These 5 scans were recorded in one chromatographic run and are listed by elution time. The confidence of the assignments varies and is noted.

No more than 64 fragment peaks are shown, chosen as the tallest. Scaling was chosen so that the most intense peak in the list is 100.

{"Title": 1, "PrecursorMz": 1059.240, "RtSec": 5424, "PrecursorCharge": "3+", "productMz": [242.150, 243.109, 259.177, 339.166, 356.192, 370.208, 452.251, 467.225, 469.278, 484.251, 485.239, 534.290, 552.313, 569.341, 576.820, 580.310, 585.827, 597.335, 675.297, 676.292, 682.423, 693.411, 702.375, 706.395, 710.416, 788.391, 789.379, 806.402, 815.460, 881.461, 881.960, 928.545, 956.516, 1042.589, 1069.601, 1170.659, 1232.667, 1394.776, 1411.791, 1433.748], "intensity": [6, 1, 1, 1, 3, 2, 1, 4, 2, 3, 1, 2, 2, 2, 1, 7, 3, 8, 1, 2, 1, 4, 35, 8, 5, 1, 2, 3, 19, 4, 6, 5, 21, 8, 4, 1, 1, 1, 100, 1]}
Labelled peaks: {"534.290": "y6", "702.375": "y8 +PA", "815.460": "y9 +I", "928.545": "y10 +I", "1042.589": "y11 +N", "1170.659": "y12 +Q", "585.827": "y12^2", "1411.791": "y15 +GAL", "706.395": "y15^2", "576.820": "y12-18^2", "1394.776": "y15-17", "242.150": "internal LQ", "243.109": "internal QN", "356.192": "internal LQN", "370.208": "internal PSGK", "469.278": "internal LQNI", "485.239": "internal PASTGA"}
Best match: [-17.0265]-QKTVDGPSGKLWRDGRGALQNIIPASTGAAK [uncertain]
Observed mass: 3174.698 Da

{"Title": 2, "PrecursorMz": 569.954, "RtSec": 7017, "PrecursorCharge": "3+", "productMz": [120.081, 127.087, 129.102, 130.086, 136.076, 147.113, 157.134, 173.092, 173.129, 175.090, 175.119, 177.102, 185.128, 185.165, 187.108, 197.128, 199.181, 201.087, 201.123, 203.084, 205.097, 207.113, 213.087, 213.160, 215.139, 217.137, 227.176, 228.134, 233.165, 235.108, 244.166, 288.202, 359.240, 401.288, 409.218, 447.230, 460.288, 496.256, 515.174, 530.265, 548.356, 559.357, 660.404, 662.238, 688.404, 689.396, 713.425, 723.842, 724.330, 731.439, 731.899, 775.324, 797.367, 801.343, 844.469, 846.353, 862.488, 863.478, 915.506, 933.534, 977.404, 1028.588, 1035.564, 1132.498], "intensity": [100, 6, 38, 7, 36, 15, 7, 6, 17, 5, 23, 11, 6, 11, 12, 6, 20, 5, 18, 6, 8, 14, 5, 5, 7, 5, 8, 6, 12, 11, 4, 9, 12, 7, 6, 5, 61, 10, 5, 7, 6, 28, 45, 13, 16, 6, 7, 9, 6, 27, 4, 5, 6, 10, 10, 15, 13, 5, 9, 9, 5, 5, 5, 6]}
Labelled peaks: {"175.119": "y1 +R", "288.202": "y2 +L", "359.240": "y3 +A", "460.288": "y4 +T", "559.357": "y5 +V", "660.404": "y6 +T", "731.439": "y7 +A", "862.488": "y8 +M", "713.425": "y7-18", "844.469": "y8-18", "915.506": "y9-18", "1028.588": "y10-18", "136.076": "imm. Y"}
Best match: [+42.0106]-YTPEEIAMATVTALR [probable]
Explained intensity: 34%
Source protein: Fructose-bisphosphate aldolase C (ALDOC, P09972)
Protein positions: 244-258
Observed mass: 1706.840 Da

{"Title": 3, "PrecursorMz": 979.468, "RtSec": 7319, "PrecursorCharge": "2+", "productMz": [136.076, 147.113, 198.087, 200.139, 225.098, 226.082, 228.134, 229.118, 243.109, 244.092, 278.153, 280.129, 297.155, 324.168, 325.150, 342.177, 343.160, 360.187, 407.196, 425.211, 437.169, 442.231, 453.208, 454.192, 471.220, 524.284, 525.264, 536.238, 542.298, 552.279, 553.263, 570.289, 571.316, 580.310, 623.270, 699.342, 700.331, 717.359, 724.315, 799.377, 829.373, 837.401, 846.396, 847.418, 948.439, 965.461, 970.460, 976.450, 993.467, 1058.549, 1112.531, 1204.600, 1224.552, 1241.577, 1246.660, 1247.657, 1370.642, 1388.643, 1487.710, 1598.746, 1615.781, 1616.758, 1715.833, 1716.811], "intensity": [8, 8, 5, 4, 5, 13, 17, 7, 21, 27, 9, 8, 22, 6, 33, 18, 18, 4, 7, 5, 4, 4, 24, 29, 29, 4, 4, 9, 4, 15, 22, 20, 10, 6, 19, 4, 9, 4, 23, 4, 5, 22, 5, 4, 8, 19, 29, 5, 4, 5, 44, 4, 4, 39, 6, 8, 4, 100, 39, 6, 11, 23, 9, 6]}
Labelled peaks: {"147.113": "y1 +K", "278.153": "y2 +M", "407.196": "y3 +E", "536.238": "y4 +E", "623.270": "y5 +S", "724.315": "y6 +T", "837.401": "y7 +L", "965.461": "y8 +Q", "1112.531": "y9 +F", "1241.577": "y10 +E", "1388.643": "y11 +F", "1487.710": "y12 +V", "1616.758": "y13 +Q[+0.9840]", "1715.833": "y14 +V", "243.109": "b2 +QN", "342.177": "b3 +V", "471.220": "b4 +Q[+0.9840]", "570.289": "b5 +V", "717.359": "b6 +F", "846.396": "b7 +E", "993.467": "b8 +F", "948.439": "y8-17", "1224.552": "y10-17", "1598.746": "y13-18", "225.098": "b2-18", "226.082": "b2-17", "324.168": "b3-18", "325.150": "b3-17", "453.208": "b4-18", "454.192": "b4-17", "552.279": "b5-18", "553.263": "b5-17", "699.342": "b6-18", "700.331": "b6-17", "829.373": "b7-17", "976.450": "b8-17", "970.460": "prec-18^2", "229.118": "internal VQ[+0.9840]", "343.160": "internal NVQ[+0.9840]", "442.231": "internal NVQ[+0.9840]V"}
Best match: QNVQ[+0.9840]VFEFQLTSEEMK [secure]
Explained intensity: 80%
Observed mass: 1956.921 Da

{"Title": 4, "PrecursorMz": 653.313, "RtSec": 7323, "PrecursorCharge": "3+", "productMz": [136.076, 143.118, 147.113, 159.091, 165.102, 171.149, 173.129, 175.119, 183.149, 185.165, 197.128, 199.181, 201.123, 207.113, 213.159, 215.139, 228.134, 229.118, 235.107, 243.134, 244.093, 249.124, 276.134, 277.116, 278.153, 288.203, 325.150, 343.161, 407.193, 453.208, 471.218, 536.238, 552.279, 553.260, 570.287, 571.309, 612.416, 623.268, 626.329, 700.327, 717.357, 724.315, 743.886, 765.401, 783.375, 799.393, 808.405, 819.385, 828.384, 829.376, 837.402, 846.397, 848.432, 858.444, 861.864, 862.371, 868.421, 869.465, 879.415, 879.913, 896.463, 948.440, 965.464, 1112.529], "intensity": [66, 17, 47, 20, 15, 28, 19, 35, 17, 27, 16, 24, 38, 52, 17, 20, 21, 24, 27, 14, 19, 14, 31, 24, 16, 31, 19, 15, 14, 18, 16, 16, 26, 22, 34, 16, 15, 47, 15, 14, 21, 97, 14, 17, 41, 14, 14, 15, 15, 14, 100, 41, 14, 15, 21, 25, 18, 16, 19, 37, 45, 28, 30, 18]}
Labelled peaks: {"147.113": "y1 +K", "278.153": "y2 +M", "407.193": "y3 +E", "536.238": "y4 +E", "623.268": "y5 +S", "724.315": "y6 +T", "837.402": "y7 +L", "965.464": "y8 +Q", "1112.529": "y9 +F", "244.093": "b2 +QN[+0.9840]", "343.161": "b3 +V", "471.218": "b4 +Q", "570.287": "b5 +V", "717.357": "b6 +F", "846.397": "b7 +E", "819.385": "y7-18", "948.440": "y8-17", "325.150": "b3-18", "453.208": "b4-18", "552.279": "b5-18", "553.260": "b5-17", "700.327": "b6-17", "828.384": "b7-18", "829.376": "b7-17", "197.128": "internal LT-18", "215.139": "internal LT", "228.134": "internal VQ", "249.124": "internal FE-28", "276.134": "internal FQ", "277.116": "internal FE"}
Best match: QN[+0.9840]VQVFEFQLTSEEMK [probable] / Q[+0.9840]NVQVFEFQLTSEEMK [outside chance]
Explained intensity: 50%
Observed mass: 1956.917 Da

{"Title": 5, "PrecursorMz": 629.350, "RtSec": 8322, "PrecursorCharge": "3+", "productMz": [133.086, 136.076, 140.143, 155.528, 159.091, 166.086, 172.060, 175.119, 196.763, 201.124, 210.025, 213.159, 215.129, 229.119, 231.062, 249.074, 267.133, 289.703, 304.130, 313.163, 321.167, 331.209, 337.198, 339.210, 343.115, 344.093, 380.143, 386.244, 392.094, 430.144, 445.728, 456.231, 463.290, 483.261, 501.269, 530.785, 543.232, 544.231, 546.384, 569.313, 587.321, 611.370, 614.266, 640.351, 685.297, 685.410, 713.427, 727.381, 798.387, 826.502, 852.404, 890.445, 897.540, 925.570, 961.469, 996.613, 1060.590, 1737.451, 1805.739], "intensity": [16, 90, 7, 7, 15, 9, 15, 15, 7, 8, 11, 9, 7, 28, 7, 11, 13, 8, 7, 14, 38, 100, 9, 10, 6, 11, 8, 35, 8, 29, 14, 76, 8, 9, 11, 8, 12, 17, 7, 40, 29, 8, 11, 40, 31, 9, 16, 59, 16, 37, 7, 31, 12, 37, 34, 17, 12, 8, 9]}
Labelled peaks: {"175.119": "y1 +R", "456.231": "y4 +GSH", "569.313": "y5 +L", "640.351": "y6 +A", "727.381": "y7 +S", "890.445": "y8 +Y", "445.728": "y8^2", "961.469": "y9 +A", "530.785": "y10^2 +V", "587.321": "y11^2 +L", "386.244": "b3 +[+42.0106]-KSK", "501.269": "b4 +D", "713.427": "b6 +IV", "826.502": "b7 +L", "925.570": "b8 +V", "463.290": "b8^2", "996.613": "b9 +A", "483.261": "b4-18", "201.124": "internal DI-28", "213.159": "internal IV", "229.119": "internal DI", "136.076": "imm. Y"}
Best match: [+42.0106]-KSKDIVLVAYSALGSHR [probable]
Explained intensity: 55%
Observed mass: 1885.028 Da

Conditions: The sample was taken from Homo sapiens. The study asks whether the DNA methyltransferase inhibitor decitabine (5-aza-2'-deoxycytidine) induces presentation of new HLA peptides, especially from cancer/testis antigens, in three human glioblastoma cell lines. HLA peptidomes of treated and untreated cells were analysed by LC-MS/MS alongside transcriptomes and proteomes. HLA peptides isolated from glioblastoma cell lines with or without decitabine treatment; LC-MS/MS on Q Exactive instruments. Recorded for this sample: material: glioblastoma cell line cells. Which fragmentation method? HCD.